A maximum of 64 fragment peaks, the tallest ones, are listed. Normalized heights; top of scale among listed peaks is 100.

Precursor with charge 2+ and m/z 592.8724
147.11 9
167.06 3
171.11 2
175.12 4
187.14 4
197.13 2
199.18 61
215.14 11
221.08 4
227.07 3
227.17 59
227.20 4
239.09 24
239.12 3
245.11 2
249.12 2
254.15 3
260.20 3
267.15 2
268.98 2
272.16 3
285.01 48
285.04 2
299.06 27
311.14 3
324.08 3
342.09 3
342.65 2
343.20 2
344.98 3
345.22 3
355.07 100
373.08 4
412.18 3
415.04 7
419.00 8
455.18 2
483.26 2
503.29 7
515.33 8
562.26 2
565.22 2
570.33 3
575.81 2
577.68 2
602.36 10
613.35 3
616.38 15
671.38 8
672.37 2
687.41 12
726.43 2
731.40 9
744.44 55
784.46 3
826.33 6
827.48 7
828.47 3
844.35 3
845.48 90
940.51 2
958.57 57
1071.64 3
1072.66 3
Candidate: ILITGATGLIGR, 99%
Modifications: none; Intensity explained: 54%; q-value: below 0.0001; From protein: Cell division inhibitor SULA (sulA, Q6ML18); Location: 3-14; Species: Bdellovibrio bacteriovorus; Precursor neutral mass: 1183.730 Da
Peak annotations: 171.11 internal GL, 175.12 y1, 187.14 internal IT-CO, 197.13 internal IT-H2O, 199.18 a2, 215.14 internal IT, 227.17 b2, 254.15 internal ITG-H2O, 272.16 internal ITG, 343.20 internal ITGA, 345.22 y3, 515.33 y5, 616.38 y6, 687.41 y7, 726.43 y8-H2O, 744.44 y8, 827.48 y9-H2O, 845.48 y9, 958.57 y10, 1071.64 y11

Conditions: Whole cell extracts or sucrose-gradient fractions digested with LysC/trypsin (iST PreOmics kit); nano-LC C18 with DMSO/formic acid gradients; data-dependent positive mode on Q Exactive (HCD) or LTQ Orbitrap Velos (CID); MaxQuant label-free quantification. Sample conditions: organism: Bdellovibrio bacteriovorus; material: cells; extract: whole cell extract; method: Q Exactive, HCD, 120 min gradient. Proteolytic enzyme: trypsin. For these spectra the fragmentation method was HCD.